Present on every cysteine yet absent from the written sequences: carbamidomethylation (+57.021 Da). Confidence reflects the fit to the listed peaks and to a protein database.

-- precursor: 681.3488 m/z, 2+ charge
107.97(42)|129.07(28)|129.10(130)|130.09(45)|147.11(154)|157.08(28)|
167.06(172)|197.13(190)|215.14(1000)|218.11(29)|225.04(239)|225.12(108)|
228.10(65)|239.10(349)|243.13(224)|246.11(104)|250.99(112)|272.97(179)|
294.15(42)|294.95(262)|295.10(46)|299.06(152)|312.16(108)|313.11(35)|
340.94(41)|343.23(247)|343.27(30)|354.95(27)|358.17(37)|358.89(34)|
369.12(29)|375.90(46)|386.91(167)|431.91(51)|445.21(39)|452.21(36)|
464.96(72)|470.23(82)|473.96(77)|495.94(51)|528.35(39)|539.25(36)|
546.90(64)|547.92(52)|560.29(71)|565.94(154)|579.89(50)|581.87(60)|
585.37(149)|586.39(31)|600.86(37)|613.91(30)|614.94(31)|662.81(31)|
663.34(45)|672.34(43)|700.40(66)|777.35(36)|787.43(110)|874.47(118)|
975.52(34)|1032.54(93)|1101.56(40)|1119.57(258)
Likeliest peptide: EISGTSSN[Deamidated]GGKPVK
Reliability: 99%
Modified residues: deamidation on N8 | Calculated monoisotopic mass: 1360.6834 Da | Explained intensity: 53% | Bonds covered: 10 of 13 | Measured neutral mass: 1360.683 Da
Interpreted peaks: y1-H2O+ = 129.10, y1-NH3+ = 130.09, y1+ = 147.11, internal PV = 197.13, a2+ = 215.14, b2-H2O+ = 225.12, internal SGT-H2O = 228.10, b2+ = 243.13, internal SGT = 246.11, b3-H2O+ = 312.16, y3+ = 343.23, internal N[Deamidated]GGK = 358.17, b5-H2O+ = 470.23, y5+ = 528.35, y12++ = 560.29, y6+ = 585.37, prec-H2O++ = 672.34, y7+ = 700.40, y8+ = 787.43, y9+ = 874.47, y10+ = 975.52, y11+ = 1032.54, y12-H2O+ = 1101.56, y12+ = 1119.57

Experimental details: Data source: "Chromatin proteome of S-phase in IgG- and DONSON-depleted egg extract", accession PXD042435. Source organism: Xenopus laevis. Chromatin isolated, run 1 cm on 5-20% gradient gel, cut into 10 bands, in-gel trypsin digestion, nano LC-MS/MS 30 min gradient on Orbitrap Fusion Lumos, data-dependent acquisition. Experimental condition: material: egg extract replicating chromatin; fraction: band 02. Proteolysis: trypsin. The instrument used was Orbitrap Fusion Lumos.